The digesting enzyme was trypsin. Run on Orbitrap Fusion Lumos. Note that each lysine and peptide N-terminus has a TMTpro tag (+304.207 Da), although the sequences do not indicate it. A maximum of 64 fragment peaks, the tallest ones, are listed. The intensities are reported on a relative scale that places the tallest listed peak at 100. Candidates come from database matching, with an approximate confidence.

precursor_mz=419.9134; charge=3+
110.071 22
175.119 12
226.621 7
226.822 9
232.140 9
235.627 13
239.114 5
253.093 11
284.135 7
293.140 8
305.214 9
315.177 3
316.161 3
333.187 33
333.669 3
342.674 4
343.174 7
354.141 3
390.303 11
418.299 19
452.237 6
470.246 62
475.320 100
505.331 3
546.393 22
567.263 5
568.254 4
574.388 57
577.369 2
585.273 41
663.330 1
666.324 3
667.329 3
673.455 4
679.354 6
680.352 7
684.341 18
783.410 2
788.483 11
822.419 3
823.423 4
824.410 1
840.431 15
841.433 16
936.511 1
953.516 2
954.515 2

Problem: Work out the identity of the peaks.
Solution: y1 175.119; y2 232.140; y3 333.187; y4 470.246; y4²⁺ 235.627; y5 585.273; y5²⁺ 293.140; y6 684.341; y6²⁺ 342.674; y7 783.410; y8 840.431; b1 418.299; b2 475.320; b3 574.388; b4 673.455; b5 788.483; y3-H2O 315.177; y3-NH3 316.161; y4-H2O 452.237; y4-H2O²⁺ 226.621; y5-H2O 567.263; y5-H2O²⁺ 284.135; y6-H2O 666.324; y6-H2O²⁺ 333.669; y8-H2O 822.419; a1 390.303; a3 546.393; internal HT 239.114; internal DH 253.093; internal DHT 354.141; imm H 110.071; cleaved tag 305.214; y8 isotope 841.433

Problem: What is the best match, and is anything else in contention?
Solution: IGVVDHTGR, 99%

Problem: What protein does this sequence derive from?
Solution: Pmm protein (pmm, Q6MRQ8), residues 244 to 252.

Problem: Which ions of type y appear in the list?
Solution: y1, y2, y3, y4, y5, y6, y7 and y8.